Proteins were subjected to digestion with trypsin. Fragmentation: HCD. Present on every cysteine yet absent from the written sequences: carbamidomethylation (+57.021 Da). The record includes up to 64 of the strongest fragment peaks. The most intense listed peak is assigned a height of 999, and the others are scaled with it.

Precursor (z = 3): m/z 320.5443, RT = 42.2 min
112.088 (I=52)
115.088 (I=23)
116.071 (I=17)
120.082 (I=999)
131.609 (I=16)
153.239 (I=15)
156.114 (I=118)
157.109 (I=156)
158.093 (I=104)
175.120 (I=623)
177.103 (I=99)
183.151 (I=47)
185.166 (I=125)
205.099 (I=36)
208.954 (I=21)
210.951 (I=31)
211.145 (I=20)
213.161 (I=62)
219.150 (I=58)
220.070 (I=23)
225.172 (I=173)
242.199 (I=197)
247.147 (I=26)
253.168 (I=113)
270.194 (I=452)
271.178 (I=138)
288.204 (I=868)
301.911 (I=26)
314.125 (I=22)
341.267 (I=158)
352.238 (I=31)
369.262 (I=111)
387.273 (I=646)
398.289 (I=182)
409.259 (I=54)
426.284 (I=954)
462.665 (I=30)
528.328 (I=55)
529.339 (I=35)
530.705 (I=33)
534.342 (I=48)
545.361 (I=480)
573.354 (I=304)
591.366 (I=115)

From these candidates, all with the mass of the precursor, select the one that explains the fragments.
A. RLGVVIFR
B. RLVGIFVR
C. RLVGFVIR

(C)

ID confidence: 90%
Runners-up: RLVGFVLR, probability 10%
Peak annotations for the first candidate:
ion	m/z
y1	175.120
y2	288.204
y3	387.273
y4	534.342
y5	591.366
b2	270.194
b3	369.262
b4	426.284
b5	573.354
y1-H2O	157.109
y1-NH3	158.093
y2-NH3	271.178
b2-NH3	253.168
b3-NH3	352.238
b4-NH3	409.259
a2	242.199
a3	341.267
a4	398.289
a5	545.361
GF-CO internal	177.103
LV-CO internal	185.166
GF internal	205.099
LV internal	213.161
FV-CO internal	219.150
FV internal	247.147
immonium R-NH3	112.088
immonium F	120.082